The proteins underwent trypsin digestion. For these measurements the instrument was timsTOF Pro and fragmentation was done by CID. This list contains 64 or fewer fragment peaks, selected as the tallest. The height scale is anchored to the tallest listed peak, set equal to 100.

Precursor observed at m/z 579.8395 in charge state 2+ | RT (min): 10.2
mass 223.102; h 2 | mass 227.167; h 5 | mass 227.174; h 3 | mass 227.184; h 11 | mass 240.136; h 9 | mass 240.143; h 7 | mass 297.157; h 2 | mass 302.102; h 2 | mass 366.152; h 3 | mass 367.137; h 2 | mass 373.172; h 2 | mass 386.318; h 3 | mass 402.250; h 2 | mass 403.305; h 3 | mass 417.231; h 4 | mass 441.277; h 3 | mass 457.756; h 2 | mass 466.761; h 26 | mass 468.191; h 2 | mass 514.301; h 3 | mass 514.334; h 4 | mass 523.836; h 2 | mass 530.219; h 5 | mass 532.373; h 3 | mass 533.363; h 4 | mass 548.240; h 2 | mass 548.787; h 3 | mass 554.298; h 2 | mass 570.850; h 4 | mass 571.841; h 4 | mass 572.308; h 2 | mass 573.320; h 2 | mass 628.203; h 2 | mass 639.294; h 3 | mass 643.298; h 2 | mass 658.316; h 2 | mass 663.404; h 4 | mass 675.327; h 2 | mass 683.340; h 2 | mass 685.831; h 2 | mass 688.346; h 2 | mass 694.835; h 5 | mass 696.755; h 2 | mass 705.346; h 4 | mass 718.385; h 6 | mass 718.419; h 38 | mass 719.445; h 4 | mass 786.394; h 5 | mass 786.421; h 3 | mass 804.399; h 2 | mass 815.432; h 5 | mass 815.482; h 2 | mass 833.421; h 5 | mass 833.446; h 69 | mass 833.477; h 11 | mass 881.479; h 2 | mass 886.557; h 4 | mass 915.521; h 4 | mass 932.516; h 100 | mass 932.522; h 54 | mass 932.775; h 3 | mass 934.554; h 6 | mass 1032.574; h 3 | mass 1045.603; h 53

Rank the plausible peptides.
ILVDGEEKKK, 99%

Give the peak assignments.
302.102 (internal DGE), 403.305 (y3), 417.231 (y7 2+), 441.277 (b4), 457.756 (y8-H2O 2+), 466.761 (y8 2+), 514.301 (y9-H2O 2+), 718.419 (y6), 815.432 (y7-H2O), 833.446 (y7), 932.516 (y8), 1045.603 (y9)

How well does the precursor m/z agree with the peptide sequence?
Error -1.0 ppm vs. calculated m/z 579.8401.